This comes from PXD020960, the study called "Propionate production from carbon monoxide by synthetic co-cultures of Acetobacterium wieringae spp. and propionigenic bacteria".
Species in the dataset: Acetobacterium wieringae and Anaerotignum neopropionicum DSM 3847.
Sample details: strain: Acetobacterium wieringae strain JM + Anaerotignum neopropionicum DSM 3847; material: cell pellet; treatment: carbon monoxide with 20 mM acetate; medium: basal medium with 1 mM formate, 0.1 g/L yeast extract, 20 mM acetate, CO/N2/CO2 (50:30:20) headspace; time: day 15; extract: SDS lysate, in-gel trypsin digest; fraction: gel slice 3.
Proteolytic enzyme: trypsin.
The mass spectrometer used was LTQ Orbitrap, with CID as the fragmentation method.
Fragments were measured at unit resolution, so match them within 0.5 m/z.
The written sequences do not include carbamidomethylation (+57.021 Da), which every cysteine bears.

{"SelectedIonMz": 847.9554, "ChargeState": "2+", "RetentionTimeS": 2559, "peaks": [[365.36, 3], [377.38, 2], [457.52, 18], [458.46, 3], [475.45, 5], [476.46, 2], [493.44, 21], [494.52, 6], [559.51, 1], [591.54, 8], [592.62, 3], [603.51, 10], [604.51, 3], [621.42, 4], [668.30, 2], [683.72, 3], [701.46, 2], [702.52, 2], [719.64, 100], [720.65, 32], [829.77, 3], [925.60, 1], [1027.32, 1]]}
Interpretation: ALIQNMVTGVSTGFTR
Confidence: about even
Peak labels: [(668.30, "y6+")]